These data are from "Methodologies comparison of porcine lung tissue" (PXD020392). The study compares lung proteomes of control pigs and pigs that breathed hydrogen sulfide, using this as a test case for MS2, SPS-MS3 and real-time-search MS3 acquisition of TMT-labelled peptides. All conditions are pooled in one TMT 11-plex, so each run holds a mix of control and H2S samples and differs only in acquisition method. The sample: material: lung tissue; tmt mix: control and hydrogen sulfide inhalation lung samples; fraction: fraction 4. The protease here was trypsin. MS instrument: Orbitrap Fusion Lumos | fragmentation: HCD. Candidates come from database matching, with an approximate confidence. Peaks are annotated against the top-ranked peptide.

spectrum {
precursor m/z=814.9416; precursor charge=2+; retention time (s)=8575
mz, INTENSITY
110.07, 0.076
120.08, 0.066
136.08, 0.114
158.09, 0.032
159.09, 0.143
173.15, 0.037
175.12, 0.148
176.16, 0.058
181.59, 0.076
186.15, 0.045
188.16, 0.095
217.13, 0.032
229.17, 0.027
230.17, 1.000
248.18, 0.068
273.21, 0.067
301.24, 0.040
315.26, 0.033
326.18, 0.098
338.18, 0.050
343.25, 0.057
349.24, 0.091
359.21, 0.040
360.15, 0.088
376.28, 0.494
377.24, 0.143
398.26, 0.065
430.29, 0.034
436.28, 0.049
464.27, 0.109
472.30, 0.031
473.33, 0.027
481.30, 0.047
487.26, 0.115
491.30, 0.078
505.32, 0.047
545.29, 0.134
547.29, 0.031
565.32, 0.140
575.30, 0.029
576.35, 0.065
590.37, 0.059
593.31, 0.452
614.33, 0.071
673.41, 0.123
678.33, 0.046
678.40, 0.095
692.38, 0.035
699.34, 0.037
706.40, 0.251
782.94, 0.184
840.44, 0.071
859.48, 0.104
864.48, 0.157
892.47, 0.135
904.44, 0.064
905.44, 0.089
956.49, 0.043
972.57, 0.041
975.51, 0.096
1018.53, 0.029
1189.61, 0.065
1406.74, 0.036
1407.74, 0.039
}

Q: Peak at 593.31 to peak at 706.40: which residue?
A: The spacing comes out at 113.09. That corresponds to leucine or isoleucine (L/I), residue mass 113.08.

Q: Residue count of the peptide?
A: Length: 9 residues.

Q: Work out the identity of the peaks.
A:
y1	376.28
y2	491.30
y3	590.37
b1	377.24
b2	464.27
b3	593.31
b4	706.40
b5	892.47
y4-CH4SO	673.41
y5-CH4SO	859.48
y6-CH4SO	972.57
b3-H2O	575.30
b6-CH4SO	975.51
b8-CH4SO	1189.61
a1	349.24
a2	436.28
a3	565.32
a4	678.40
a5	864.48
precursor-CH4SO²⁺	782.94
immonium F	120.08
immonium W	159.09
cleaved tag	230.17

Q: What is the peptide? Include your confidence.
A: {"[+229.1629]-FSELWM[+15.9949]VDK[+229.1629]": 0.99}